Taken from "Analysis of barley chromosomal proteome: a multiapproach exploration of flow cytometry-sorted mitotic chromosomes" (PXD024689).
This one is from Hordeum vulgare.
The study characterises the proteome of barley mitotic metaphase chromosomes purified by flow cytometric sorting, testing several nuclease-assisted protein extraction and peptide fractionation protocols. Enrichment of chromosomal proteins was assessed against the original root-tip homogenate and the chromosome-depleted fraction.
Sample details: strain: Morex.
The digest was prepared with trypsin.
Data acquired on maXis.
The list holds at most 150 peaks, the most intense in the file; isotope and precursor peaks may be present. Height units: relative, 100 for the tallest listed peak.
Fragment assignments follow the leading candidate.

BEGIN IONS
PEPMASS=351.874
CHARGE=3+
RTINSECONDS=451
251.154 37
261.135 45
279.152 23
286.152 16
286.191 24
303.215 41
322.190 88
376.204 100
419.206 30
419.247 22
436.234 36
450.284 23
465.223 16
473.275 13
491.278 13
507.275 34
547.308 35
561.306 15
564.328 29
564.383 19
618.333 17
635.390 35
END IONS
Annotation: 303.215 y2 +RK | 450.284 y3 +F | 564.328 y4 +N | 322.190 b3 +AHL | 419.247 b4 +P | 376.204 b7^2 +ANF | 286.191 y2-17 | 547.308 y4-17 | 618.333 y5-17 | 251.154 int HL
Best match: AHLPANFRK (0.80)
Observed mass: 1052.600 Da